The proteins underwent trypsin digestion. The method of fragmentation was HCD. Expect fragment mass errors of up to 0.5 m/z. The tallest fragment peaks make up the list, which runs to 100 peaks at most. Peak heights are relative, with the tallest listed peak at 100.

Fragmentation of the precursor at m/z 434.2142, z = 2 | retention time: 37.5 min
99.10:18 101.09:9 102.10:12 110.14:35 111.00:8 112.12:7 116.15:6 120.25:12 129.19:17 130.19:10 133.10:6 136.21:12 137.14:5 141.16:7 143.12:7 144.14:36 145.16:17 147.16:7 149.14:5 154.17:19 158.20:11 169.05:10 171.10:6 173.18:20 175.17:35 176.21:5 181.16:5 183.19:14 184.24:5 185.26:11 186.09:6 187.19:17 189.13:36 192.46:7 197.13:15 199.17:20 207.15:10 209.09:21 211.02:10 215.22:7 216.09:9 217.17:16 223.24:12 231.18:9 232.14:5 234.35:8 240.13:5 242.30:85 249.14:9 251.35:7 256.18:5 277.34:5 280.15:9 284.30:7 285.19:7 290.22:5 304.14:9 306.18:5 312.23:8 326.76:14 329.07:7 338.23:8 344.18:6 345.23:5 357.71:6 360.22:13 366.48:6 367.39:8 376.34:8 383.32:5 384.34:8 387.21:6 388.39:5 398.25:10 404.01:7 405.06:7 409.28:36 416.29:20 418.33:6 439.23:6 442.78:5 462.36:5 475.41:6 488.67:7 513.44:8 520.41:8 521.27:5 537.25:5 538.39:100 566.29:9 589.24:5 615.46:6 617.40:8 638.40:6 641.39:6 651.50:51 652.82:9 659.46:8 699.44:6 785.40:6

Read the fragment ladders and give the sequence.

At charge 2+, a precursor m/z of 434.2142 gives a neutral mass of 866.414 Da.

The y series is read from the C-terminus and starts from water plus a proton (19.018):
y1 175.17: +156.15 = R
y2 338.23: +163.06 = Y
y3 409.28: +71.05 = A
y4 538.39: +129.11 = E
y5 651.50: +113.11 = L/I
The gap from the last y ion to the whole peptide (MH+) is 215.92, which corresponds to a gap that may be D + T, or E + S (this step gives no order)

Combined: [gap 215.92]LEAYR. These steps give only the mass of each gap. Any L could be I.

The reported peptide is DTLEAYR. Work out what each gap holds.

DT weighs 216.075, for the gap of 215.92.
Whole peptide: calculated 866.413 Da, measured 866.414.

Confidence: very high, 99%
Fragment assignments:
  175.17 y1
  338.23 y2
  409.28 y3
  538.39 y4
  651.50 y5
  217.17 b2
  158.20 y1-17
  520.41 y4-18
  199.17 b2-18
  312.23 b3-18
  189.13 a2
  136.21 imm. Y